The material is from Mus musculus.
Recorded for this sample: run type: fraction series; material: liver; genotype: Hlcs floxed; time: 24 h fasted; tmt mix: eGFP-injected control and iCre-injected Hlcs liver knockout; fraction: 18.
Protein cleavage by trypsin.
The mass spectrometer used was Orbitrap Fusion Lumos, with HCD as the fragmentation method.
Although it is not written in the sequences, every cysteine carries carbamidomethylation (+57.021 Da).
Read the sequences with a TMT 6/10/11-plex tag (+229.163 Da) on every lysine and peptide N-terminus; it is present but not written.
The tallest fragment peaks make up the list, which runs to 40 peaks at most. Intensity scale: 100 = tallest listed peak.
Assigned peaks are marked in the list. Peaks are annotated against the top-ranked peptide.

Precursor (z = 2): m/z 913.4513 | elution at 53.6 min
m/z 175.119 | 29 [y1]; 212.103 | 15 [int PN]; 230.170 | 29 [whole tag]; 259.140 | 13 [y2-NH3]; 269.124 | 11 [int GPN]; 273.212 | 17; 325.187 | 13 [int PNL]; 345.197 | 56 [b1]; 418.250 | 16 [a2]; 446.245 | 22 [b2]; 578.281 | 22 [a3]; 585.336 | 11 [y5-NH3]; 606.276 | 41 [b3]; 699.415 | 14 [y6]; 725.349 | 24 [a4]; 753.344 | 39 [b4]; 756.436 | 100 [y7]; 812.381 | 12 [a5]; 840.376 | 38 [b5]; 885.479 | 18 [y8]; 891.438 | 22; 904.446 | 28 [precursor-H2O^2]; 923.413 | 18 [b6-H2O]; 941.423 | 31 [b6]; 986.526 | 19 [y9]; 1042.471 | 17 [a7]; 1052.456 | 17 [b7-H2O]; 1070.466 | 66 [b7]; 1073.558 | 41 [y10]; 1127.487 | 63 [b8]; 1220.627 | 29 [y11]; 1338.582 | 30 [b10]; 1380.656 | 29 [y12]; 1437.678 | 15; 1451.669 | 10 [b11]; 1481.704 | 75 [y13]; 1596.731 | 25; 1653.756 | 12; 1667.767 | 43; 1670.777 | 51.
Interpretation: DTCFSTEGPNLVTR
ID confidence: secure
PTMs: only the fixed ones | Formula: C74[13C]4H125N20[15N]O27S | Precursor mass error: +0.1 ppm | Cleavages seen: 11 of 13 | Source protein: Albumin (Alb, P07724) | Residues: 589-602